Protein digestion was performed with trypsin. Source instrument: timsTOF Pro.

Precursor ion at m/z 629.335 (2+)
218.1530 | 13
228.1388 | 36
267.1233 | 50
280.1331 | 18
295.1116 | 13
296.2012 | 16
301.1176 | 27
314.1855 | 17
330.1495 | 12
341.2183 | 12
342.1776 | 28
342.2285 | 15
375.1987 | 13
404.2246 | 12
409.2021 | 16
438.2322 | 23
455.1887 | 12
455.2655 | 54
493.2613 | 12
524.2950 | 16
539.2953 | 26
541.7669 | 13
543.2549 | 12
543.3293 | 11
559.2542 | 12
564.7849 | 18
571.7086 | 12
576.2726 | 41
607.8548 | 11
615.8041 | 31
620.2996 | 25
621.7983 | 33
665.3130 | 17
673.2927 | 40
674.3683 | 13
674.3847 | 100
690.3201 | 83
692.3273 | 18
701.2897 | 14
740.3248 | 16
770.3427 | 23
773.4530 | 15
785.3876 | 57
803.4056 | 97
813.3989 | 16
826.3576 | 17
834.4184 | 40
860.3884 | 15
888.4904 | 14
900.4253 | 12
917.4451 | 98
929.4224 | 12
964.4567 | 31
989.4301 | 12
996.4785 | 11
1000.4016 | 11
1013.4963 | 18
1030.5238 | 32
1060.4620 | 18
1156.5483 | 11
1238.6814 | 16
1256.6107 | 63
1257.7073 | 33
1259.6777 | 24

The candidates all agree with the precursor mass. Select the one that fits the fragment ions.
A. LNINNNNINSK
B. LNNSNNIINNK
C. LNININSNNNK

LNININSNNNK, listed as C. Matching the b and y ions to the spectrum gives 6 for A, 5 for B and 9 for C.

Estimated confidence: secure
Peaks accounted for: y3 = 375.1987 | y5 = 576.2726 | y6 = 690.3201 | y7 = 803.4056 | y8 = 917.4451 | y9 = 1030.5238 | b2 = 228.1388 | b3 = 341.2183 | b4 = 455.2655 | y5-NH3 = 559.2542 | y6-NH3 = 673.2927 | y7-H2O = 785.3876 | y8-NH3 = 900.4253 | y9-NH3 = 1013.4963 | b4-NH3 = 438.2322 | internal NIN = 342.1776